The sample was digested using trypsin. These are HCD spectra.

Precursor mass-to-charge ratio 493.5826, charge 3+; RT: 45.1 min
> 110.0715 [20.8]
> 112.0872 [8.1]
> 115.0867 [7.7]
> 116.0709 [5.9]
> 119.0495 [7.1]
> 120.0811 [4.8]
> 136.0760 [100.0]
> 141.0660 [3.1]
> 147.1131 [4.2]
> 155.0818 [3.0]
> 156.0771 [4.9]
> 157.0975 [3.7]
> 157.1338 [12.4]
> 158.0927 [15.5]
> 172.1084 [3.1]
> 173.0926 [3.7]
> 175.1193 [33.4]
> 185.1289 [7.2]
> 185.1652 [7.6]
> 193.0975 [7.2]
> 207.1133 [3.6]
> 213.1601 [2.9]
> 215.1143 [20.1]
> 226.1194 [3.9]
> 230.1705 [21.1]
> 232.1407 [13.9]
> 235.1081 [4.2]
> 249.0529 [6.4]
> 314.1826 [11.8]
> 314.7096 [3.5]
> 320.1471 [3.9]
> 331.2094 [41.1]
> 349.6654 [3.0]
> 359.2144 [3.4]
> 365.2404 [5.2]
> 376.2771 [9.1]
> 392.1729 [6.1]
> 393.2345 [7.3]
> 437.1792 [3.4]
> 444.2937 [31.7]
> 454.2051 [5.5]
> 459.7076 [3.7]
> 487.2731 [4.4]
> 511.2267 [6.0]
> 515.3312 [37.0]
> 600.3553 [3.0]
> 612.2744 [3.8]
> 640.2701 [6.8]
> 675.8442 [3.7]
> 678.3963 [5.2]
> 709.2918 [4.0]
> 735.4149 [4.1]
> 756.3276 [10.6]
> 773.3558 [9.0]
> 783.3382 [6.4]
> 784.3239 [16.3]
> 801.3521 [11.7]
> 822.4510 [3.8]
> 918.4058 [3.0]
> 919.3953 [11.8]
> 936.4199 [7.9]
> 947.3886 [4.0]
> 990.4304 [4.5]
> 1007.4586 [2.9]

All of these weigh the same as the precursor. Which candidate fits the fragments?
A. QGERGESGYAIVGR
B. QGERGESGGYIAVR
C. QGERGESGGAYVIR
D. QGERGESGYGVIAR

(A)

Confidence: 99%
Marked peaks:
ion	m/z
Imm-R-NH3	112.0872
Imm-Y	136.0760
VG internal	157.0975
AI-CO internal	157.1338
a2	158.0927
y1	175.1193
AI internal	185.1289
IV-CO internal	185.1652
YA-CO internal	207.1133
IV internal	213.1601
y2-NH3	215.1143
y2	232.1407
YA internal	235.1081
y3-NH3	314.1826
b6-H2O++	320.1471
y3	331.2094
b8-H2O++	392.1729
y4	444.2937
b4-NH3	454.2051
b5-NH3	511.2267
y5	515.3312
b6-NH3	640.2701
y13++	675.8442
y6	678.3963
y7	735.4149
a8	773.3558
b8-H2O	783.3382
b8-NH3	784.3239
b8	801.3521
y8	822.4510
b9-NH3	947.3886